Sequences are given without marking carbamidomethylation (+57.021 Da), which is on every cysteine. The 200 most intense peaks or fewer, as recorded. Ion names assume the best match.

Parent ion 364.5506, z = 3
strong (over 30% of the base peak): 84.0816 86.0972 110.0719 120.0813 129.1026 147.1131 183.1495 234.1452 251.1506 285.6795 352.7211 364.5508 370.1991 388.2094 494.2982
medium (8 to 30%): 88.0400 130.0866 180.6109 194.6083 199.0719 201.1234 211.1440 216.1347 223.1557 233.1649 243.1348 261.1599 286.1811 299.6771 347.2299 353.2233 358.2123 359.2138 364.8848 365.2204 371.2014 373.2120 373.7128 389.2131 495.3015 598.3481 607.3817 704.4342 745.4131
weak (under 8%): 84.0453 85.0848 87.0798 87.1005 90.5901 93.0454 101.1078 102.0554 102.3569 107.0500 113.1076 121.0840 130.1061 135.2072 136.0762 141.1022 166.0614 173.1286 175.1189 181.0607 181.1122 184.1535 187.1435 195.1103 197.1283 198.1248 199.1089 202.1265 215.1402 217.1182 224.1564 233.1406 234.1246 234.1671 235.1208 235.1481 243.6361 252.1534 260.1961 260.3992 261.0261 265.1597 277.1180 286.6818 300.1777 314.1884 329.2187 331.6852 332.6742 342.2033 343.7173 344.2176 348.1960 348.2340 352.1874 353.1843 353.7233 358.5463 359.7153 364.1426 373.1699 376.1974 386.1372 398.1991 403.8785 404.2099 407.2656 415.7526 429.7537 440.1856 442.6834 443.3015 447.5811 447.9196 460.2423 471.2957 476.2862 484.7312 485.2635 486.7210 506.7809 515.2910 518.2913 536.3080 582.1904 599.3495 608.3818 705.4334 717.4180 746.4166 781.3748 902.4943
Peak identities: 84.0453 is Imm-E-H2O | 84.0816 is Imm-K-NH3 | 85.0848 is Imm-K-NH3 M+1 | 86.0972 is Imm-L/I | 87.1005 is Imm-L/I M+1 | 101.1078 is Imm-K | 102.0554 is a1 | 120.0813 is Imm-F | 121.0840 is Imm-F M+1 | 129.1026 is y1-H2O | 130.0866 is y1-NH3 | 130.1061 is y1-H2O M+1 | 147.1131 is y1 | 215.1402 is a2 | 216.1347 is y2-H2O | 217.1182 is y2-NH3 | 234.1452 is y2 | 235.1481 is y2 M+1 | 243.1348 is b2 | 329.2187 is y3-H2O | 347.2299 is y3 | 348.2340 is y3 M+1 | 364.5508 is precursor^3 | 364.8848 is precursor^3 M+1 | 365.2204 is precursor^3 M+2 | 476.2862 is y4-H2O | 485.2635 is b4 | 494.2982 is y4 | 495.3015 is y4 M+1 | 598.3481 is b5 | 599.3495 is b5 M+1 | 607.3817 is y5 | 608.3818 is y5 M+1 | 717.4180 is a6 | 745.4131 is b6 | 746.4166 is b6 M+1
Peptide: ELIEIFLSK
Probability correct: 45%
Not ruled out: ELIEILFSK, probability 30%
The peaks leave doubt about the order of one residue pair.
Precursor neutral mass: 1090.630 Da

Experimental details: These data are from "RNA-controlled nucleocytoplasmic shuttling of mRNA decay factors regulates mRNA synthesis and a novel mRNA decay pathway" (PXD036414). Source species: Saccharomyces cerevisiae. Protein digestion was performed with trypsin. MS2 spectra: HCD, acquired on Q Exactive.